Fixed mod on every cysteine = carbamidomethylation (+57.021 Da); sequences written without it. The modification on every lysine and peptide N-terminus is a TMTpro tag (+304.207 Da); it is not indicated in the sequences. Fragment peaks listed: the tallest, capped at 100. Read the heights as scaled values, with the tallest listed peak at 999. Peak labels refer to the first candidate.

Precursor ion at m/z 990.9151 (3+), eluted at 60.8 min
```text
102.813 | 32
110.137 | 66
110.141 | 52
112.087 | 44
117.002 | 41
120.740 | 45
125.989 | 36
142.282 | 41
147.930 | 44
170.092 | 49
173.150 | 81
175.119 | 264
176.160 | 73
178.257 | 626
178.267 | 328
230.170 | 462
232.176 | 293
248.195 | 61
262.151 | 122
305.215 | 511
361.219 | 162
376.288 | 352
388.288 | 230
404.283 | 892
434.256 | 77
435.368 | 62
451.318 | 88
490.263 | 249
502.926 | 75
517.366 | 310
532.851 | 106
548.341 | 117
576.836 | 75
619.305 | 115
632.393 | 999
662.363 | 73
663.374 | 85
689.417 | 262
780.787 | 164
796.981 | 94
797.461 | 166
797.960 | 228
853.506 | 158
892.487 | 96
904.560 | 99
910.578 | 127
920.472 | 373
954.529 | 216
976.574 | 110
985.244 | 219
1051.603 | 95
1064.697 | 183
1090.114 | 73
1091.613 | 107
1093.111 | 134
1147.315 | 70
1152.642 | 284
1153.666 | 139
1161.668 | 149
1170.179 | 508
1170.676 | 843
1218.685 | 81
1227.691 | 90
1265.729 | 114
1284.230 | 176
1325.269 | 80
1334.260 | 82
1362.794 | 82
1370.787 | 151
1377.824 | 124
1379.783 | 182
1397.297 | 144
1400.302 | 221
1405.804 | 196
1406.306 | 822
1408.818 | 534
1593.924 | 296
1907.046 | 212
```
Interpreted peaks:
ion	m/z
imm R-NH3	112.087
y1	175.119
y2	262.151
cleaved tag	305.215
y3	361.219
a1	376.288
b1	404.283
y4	490.263
b2	517.366
b4²⁺	532.851
y7²⁺	576.836
y5	619.305
b3	632.393
b7²⁺	689.417
y11²⁺	797.461
y11²⁺+i	797.960
b10²⁺	853.506
p-NH3³⁺	985.244
y6	1051.603
b4	1064.697
y15-NH3²⁺	1161.668
y15²⁺	1170.179
y15²⁺+i	1170.676
y16-H2O²⁺	1218.685
y16²⁺	1227.691
y8	1265.729
y17²⁺	1284.230
b7	1377.824
y9	1379.783
y11	1593.924
y14	1907.046
Peptide matches: {"VIDKPTDTLNITKEEVSR": "confident, 99%"}
Mods: only the fixed ones
Chemical formula: C112[13C]21H227N27[15N]6O41
Calculated mass: 2969.7219 Da
Error: +0.5 ppm
Matched intensity: 52%
Bonds covered: 14 of 17
Source protein: Titin (Ttn, A2ASS6)
Organism: Mus musculus
Observed mass: 2969.723 Da
Residues the ladder does not order: P5-D7, T8-L9

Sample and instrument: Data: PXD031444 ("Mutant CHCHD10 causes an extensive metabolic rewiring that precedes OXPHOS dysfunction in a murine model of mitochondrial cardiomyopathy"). Material from Mus musculus was analysed. Sample conditions: material: heart. Enzyme used for proteolysis: trypsin. Data were collected with HCD fragmentation on Orbitrap Fusion Lumos.